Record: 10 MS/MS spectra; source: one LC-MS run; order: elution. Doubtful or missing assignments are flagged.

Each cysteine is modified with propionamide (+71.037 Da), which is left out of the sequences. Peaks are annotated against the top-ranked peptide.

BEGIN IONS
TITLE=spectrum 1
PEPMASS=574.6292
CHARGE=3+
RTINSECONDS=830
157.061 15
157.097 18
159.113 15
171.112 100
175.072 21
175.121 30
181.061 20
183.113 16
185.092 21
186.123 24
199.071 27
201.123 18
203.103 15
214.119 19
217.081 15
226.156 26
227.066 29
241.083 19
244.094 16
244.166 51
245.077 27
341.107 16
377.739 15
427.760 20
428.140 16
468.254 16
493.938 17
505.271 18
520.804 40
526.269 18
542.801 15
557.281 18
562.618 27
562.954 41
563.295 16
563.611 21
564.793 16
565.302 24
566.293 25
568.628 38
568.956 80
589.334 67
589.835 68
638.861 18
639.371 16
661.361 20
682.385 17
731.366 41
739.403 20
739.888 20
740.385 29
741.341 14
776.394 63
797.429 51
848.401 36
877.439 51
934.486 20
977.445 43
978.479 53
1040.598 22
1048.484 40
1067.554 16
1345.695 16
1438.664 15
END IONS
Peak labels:
244.166 → y2+ +PK
427.760 → y7++
1040.598 → y8+ +W
520.804 → y8++
589.334 → y9++ +H
638.861 → y10++ +V
682.385 → y11++ +S
739.403 → y12++ +N
245.077 → b2+ +ED
226.156 → y2-H2O+
227.066 → b2-H2O+
341.107 → b3-H2O+
428.140 → b4-H2O+
217.081 → a2+
568.628 → precursor-H2O+++
568.956 → precursor-NH3+++
589.835 → y9++ iso1
First choice: EDNSVHWTRPQKPK
Confidence: secure, 99%
Lower-ranked matches: -
Formula: C75H116N24O23 | Order not shown by the fragments: E1-D2, T8-K12, P13-K14

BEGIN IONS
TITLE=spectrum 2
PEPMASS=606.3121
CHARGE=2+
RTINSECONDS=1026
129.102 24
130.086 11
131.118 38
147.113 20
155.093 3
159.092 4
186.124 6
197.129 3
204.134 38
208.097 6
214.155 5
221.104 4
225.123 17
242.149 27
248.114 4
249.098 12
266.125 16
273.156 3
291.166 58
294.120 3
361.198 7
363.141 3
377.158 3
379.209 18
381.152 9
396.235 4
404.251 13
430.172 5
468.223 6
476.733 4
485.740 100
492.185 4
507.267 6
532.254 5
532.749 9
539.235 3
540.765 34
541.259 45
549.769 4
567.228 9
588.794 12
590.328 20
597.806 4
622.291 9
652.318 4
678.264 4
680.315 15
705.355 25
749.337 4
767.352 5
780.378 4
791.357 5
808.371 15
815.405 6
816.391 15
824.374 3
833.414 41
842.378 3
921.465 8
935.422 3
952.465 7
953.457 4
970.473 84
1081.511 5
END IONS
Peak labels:
147.113 → y1+ +K
204.134 → y2+ +G
291.166 → y3+ +S
404.251 → y4+ +L
590.328 → y5+ +W
705.355 → y6+ +D
833.414 → y7+ +Q
970.473 → y8+ +H
485.740 → y8++
549.769 → y9++ +Q
242.149 → b2+ +IQ
379.209 → b3+ +H
507.267 → b4+ +Q
622.291 → b5+ +D
808.371 → b6+ +W
921.465 → b7+ +L
129.102 → y1-H2O+
130.086 → y1-NH3+
186.124 → y2-H2O+
273.156 → y3-H2O+
815.405 → y7-H2O+
816.391 → y7-NH3+
952.465 → y8-H2O+
476.733 → y8-H2O++
1081.511 → y9-NH3+
540.765 → y9-H2O++
541.259 → y9-NH3++
225.123 → b2-NH3+
361.198 → b3-H2O+
214.155 → a2+
780.378 → a6+
266.125 → int(QH)
381.152 → int(HQD)
430.172 → int(QDW)
567.228 → int(HQDW)
159.092 → imm(W)
First choice: IQHQDWLSGK
Confidence: secure, 99%
Lower-ranked matches: -
Formula: C54H82N16O16 | Order not shown by the fragments: none

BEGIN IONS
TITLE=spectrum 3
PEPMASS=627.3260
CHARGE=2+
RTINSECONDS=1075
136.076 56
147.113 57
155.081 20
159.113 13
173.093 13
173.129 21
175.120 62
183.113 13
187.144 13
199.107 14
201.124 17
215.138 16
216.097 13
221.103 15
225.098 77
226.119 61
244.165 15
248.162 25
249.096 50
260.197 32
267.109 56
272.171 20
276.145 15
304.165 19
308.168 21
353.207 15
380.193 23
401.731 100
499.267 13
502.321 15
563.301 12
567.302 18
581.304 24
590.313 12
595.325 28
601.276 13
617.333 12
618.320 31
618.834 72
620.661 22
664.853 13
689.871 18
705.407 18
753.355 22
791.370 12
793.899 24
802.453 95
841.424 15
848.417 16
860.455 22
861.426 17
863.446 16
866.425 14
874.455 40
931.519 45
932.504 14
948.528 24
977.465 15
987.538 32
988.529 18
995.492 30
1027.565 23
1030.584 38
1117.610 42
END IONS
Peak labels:
147.113 → y1+ +K
248.162 → y2+ +T
581.304 → y4+ +WF
874.455 → y7+ +GHV
987.538 → y8+ +I
267.109 → b2+ +EH
380.193 → b3+ +I
563.301 → y4-H2O+
249.096 → b2-H2O+
618.320 → precursor-H2O++
First choice: EHIGHVWFTK
Confidence: secure, 98%
Lower-ranked matches: -
Formula: C60H84N16O14 | Order not shown by the fragments: E1-H2, G4-V6, W7-F8
Probable second peptide in the scan: HSVATAADLELK, charge 2, m/z 627.84; its peaks: b2+ 225.098, y2+ 260.197, y4+ 502.321, b8+ 753.355, y10+ 1030.584, y11+ 1117.610

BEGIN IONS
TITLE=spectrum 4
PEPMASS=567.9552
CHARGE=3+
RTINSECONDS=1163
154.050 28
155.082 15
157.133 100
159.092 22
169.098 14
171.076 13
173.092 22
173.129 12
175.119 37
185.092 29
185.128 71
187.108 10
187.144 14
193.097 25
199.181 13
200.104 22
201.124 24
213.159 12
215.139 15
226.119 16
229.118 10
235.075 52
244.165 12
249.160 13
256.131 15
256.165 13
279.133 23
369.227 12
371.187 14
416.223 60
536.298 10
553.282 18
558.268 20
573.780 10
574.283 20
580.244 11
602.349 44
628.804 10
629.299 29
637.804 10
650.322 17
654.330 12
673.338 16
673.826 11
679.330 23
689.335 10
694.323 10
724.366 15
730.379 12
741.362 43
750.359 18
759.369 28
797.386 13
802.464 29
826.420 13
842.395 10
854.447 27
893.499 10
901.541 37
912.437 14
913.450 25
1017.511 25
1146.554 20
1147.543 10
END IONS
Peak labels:
175.119 → y1+ +R
416.223 → y4+ +PSG
553.282 → y5+ +H
654.330 → y6+ +T
741.362 → y7+ +S
371.187 → y7++
854.447 → y8+ +L
1017.511 → y9+ +Y
1146.554 → y10+ +E
573.780 → y10++
637.804 → y11++ +Q
759.369 → y14++ +ATA
185.128 → b2+ +AL
256.165 → b3+ +A
200.104 → y4-NH3++
628.804 → y11-H2O++
629.299 → y11-NH3++
750.359 → y14-H2O++
157.133 → a2+
155.082 → int(AT-H2O)
173.092 → int(AT)
173.129 → int(LS-CO)
185.092 → int(PS)
201.124 → int(LS)
First choice: ALATAQEYLSTHPSGR
Confidence: secure, 99%
Lower-ranked matches: -
Formula: C73H116N22O25 | Order not shown by the fragments: A1-L2, T4-A5, P13-G15

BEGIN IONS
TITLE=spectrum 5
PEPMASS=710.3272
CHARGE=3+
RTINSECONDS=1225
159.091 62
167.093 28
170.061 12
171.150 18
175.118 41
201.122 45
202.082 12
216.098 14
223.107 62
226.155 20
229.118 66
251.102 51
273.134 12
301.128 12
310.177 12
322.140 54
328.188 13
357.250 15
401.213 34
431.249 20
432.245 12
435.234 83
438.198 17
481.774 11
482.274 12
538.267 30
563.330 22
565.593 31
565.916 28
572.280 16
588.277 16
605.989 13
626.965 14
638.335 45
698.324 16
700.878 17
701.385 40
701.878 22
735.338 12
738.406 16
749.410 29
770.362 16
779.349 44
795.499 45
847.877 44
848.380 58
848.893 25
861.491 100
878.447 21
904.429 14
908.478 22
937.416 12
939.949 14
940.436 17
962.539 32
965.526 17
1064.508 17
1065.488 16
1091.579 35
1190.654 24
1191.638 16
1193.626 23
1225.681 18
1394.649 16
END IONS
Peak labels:
175.118 → y1+ +R
435.234 → y3+ +PY
563.330 → y4+ +K
749.410 → y5+ +W
878.447 → y6+ +E
1064.508 → y8+ +GE
1394.649 → y11+ +SDQ
779.349 → y12++ +Y
904.429 → y14++ +IH
939.949 → y15++ +A
626.965 → y15+++
251.102 → b2+ +SY
322.140 → b3+ +A
572.280 → b5+ +IH
735.338 → b6+ +Y
937.416 → b8+ +SD
847.877 → b14++
588.277 → y9-NH3++
770.362 → y12-H2O++
223.107 → a2+
159.091 → imm(W)
848.380 → b14++ iso1
First choice: SYAIHYSDQGEEWKPYR
Confidence: secure, 99%
Lower-ranked matches: -
Formula: C97H133N25O30 | Order not shown by the fragments: S1-Y2, I4-H5, S7-D8, G10-E11, P15-Y16
Probable second peptide in the scan: EVVETPLLHPER, charge 2, m/z 709.88; its peaks: b2+ 229.118, b3+ 328.188, y3+ 401.213, y7+ 861.491, y8+ 962.539, y9+ 1091.579, y10+ 1190.654

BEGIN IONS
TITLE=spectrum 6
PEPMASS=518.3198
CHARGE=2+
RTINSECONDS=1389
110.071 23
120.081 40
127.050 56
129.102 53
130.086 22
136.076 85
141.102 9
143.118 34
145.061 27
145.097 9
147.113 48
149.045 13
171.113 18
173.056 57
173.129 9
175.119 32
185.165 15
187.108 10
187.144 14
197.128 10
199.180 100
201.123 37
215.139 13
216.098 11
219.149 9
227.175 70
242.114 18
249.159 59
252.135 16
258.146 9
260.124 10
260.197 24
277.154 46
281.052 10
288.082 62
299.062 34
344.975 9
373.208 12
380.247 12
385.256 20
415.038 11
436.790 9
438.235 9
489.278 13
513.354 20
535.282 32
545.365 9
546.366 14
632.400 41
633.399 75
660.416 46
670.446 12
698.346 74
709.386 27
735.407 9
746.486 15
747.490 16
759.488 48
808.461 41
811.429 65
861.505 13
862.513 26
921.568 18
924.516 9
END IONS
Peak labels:
175.119 → y1+ +R
385.256 → y3+ +PL
513.354 → y4+ +K
660.416 → y5+ +F
759.488 → y6+ +V
380.247 → y6++
436.790 → y7++ +L
277.154 → b2+ +YL
249.159 → a2+
120.081 → imm(F)
136.076 → imm(Y)
First choice: YLVFKPLR
Confidence: secure, 99%
Lower-ranked matches: -
Formula: C52H82N12O10 | Order not shown by the fragments: P6-L7

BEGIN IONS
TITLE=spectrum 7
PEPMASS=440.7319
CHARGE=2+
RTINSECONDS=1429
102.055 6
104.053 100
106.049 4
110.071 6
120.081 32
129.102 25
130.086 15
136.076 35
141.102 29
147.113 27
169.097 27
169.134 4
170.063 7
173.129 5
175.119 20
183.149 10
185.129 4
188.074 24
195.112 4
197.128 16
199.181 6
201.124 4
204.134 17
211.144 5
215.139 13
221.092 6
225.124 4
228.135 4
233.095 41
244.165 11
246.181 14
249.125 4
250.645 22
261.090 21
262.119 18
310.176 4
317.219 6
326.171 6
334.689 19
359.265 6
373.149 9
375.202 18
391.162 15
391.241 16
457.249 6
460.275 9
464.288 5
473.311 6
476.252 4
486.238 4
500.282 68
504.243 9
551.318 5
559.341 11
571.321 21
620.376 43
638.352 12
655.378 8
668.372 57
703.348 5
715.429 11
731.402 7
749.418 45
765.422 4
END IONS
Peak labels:
147.113 → y1+ +K
246.181 → y2+ +V
359.265 → y3+ +L
473.311 → y4+ +N
620.376 → y5+ +F
749.418 → y6+ +E
261.090 → b2+ +ME
129.102 → y1-H2O+
130.086 → y1-NH3+
731.402 → y6-H2O+
233.095 → a2+
373.149 → int(EFN-H2O)
375.202 → int(FNL)
391.162 → int(EFN)
504.243 → int(EFNL)
102.055 → imm(E)
104.053 → imm(M)
120.081 → imm(F)
First choice: MEFNLVK
Confidence: secure, 99%
Lower-ranked matches: -
Formula: C40H65N9O11S | Order not shown by the fragments: none

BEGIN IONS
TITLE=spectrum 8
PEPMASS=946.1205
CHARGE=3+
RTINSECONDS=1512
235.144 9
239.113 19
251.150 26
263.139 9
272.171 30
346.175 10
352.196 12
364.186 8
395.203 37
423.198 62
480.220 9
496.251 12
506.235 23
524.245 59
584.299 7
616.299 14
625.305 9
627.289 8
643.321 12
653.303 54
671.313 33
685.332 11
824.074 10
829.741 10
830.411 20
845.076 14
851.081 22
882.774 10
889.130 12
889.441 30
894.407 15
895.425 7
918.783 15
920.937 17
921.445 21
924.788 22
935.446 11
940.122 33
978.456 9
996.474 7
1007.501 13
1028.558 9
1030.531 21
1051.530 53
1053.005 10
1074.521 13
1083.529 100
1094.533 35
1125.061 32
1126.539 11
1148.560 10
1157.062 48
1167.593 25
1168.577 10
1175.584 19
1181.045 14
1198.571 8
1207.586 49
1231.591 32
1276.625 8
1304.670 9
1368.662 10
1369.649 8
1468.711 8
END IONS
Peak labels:
272.171 → y2+ +PR
894.407 → y8+
1007.501 → y9+ +L
1094.533 → y10+ +S
1231.591 → y11+ +H
616.299 → y11++
1368.662 → y12+ +H
920.937 → y17++
978.456 → y18++ +D
1083.529 → y20++ +PL
1157.062 → y21++ +F
1207.586 → y22++ +T
851.081 → y23+++ +H
423.198 → b4+
524.245 → b5+ +T
671.313 → b6+ +F
996.474 → b9+ +PLD
1468.711 → b14+
1030.531 → y10-CH4SO+
1167.593 → y11-CH4SO+
584.299 → y11-CH4SO++
1051.530 → y20-CH4SO++
1074.521 → y20-H2O++
1125.061 → y21-CH4SO++
1175.584 → y22-CH4SO++
1198.571 → y22-H2O++
506.235 → b5-H2O+
653.303 → b6-H2O+
395.203 → a4+
496.251 → a5+
643.321 → a6+
924.788 → precursor-CH4SO+++
940.122 → precursor-H2O+++
239.113 → int(HT)
251.150 → int(IH)
346.175 → int(TFP)
352.196 → int(IHT)
921.445 → y17++ iso1
First choice: GDIHTFPLDLSNSAHHSLSSM[+15.9949]MAVPR
Confidence: uncertain, 45%
Lower-ranked matches: GDIHTFPLDLSNSAHHSLSSMM[+15.9949]AVPR (uncertain, 40%)

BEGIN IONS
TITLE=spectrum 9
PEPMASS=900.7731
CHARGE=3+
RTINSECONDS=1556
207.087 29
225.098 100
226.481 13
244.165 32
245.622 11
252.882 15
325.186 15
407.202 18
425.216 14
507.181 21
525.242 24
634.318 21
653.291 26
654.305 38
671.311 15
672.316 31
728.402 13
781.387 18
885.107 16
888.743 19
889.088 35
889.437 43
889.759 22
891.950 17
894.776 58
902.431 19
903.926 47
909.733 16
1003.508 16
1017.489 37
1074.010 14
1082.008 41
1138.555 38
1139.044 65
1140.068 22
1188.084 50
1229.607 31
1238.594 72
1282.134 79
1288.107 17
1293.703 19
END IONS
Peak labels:
903.926 → y14++
1017.489 → y16++ +NL
1082.008 → y17++ +E
1138.555 → y18++ +L
1188.084 → y19++ +V
1238.594 → y20++ +T
1282.134 → y21++ +S
225.098 → b2+ +HS
425.216 → b4+ +TV
781.387 → b7+ +LEN
1229.607 → y20-H2O++
207.087 → b2-H2O+
407.202 → b4-H2O+
894.776 → precursor-H2O+++
325.186 → int(NLP)
First choice: HSTVLENLPQEADRDEYQLLCR
Confidence: probable, 90%
Lower-ranked matches: -
Formula: C114H182N34O40S | Order not shown by the fragments: P9-R22

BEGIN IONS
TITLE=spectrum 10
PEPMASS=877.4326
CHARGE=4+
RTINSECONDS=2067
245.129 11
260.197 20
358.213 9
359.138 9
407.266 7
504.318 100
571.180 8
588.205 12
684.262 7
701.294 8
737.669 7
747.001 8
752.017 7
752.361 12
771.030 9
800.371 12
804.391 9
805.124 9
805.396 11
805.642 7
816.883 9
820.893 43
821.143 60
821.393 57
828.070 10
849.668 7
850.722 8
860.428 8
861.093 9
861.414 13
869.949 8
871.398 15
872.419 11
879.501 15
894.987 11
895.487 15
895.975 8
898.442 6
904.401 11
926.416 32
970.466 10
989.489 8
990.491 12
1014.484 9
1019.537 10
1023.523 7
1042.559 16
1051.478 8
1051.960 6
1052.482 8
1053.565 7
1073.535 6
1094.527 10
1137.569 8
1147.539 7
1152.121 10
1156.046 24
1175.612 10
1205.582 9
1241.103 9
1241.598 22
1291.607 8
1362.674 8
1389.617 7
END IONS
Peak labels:
260.197 → y2+ +LK
407.266 → y3+ +F
504.318 → y4+ +P
879.501 → y7+ +FLD
1042.559 → y8+ +Y
872.419 → y14++
1014.484 → y16++ +HF
752.017 → y18+++ +PE
1156.046 → y19++ +G
771.030 → y19+++
1205.582 → y20++ +V
1241.103 → y21++ +A
898.442 → y23+++ +IV
820.893 → y28++++
1147.539 → y19-NH3++
990.491 → b18-H2O++
358.213 → int(PFL)
359.138 → int(PNM[+15.9949])
588.205 → int(PNM[+15.9949]ND)
701.294 → int(PNM[+15.9949]NDI)
821.143 → y28++++ iso1
821.393 → y28++++ iso2
1241.598 → y21++ iso1
First choice: LLPNM[+15.9949]NDIVAVGPEHFYATNDHYFLDPFLK
Confidence: probable, 90%
Lower-ranked matches: -
Formula: C164H236N38O46S | Order not shown by the fragments: P3-D7, I8-V9, P13-E14, H15-F16, Y17-H22, F24-D26, L29-K30

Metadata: The peptides come from proteins digested with trypsin. Fragmentation: HCD; instrument: Orbitrap Exploris 240.